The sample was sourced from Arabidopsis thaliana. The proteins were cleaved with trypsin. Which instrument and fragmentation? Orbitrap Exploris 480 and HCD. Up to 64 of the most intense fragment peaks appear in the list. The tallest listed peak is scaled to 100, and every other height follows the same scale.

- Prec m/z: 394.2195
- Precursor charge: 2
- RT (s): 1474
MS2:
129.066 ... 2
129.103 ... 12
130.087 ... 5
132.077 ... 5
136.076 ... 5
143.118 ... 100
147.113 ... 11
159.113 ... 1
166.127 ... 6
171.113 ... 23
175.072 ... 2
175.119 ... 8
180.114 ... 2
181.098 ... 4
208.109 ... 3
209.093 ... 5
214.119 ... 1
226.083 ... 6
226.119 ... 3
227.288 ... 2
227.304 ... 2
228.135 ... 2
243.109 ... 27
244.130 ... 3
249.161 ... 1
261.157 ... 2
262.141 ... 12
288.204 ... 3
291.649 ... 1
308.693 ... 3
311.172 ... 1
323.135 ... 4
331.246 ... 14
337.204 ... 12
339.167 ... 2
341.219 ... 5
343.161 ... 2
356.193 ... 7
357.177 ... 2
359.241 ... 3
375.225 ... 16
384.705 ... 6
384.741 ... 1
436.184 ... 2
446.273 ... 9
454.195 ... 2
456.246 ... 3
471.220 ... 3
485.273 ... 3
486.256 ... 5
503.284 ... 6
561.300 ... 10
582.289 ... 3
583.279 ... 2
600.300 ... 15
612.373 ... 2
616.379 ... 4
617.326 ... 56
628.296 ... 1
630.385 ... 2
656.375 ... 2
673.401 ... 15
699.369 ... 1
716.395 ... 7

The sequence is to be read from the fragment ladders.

The neutral mass is 786.424 Da for the 2+ precursor at m/z 394.2195.

Starting from water plus a proton (19.018), the y series reads from the C-terminus:
y1 147.113: +128.095 = K
y2 262.141: +115.028 = D
y3 375.225: +113.084 = L/I
y4 503.284: +128.059 = Q
y5 617.326: +114.042 = N
y6 716.395: +99.069 = V
What remains between the final y ion and the whole peptide (MH+)? 71.04 = A

The spectrum matches AVNQLDK, whose calculated mass is 786.424 Da. The masses do not tell L from I, so that choice is not read from the ladders.

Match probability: 99%
Peak assignments: y1 (147.11), y2 (262.14), y3 (375.23), y4 (503.28), y5 (617.33), y6 (716.40), b2 (171.11), y1-H2O (129.10), y1-NH3 (130.09), y2-H2O (244.13), y4-H2O (485.27), y4-NH3 (486.26), y5-NH3 (600.30), y6-NH3 (699.37), a2 (143.12), int VN (214.12), int NQ (243.11), int NQL (356.19), int QLD (357.18), int NQLD (471.22)